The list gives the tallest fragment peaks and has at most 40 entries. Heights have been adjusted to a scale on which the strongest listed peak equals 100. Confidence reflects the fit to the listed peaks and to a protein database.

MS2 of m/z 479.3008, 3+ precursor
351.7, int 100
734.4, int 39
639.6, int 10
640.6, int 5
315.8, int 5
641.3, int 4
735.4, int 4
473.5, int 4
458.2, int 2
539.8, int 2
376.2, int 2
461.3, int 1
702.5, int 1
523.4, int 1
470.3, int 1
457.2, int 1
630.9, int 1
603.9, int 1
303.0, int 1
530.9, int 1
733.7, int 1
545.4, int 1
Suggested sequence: [TMT6plex]-K[TMT6plex]FAVPM[Oxidation]LR (45%)
Neutral mass: 1434.881 Da
Peak labels: 351.7 (y6++) | 473.5 (p-H2O+++) | 734.4 (b2+) | 735.4 (b2+ 13C)

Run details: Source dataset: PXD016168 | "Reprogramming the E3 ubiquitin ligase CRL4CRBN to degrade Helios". Organism(s): Homo sapiens. Conditions of this sample: run type: fraction series; strain: Jurkat; material: cells; health: T-cell acute lymphoblastic leukemia cell line; time: 4 hours; tmt channels: vehicle (DMSO) x3, ALV1 1 µM, ALV2 1 µM; fraction: 4. The protein sample was treated with trypsin for digestion. Fragmentation: CID; instrument: Orbitrap Fusion Lumos. Low-resolution MS/MS; allow 0.5 m/z on fragment masses.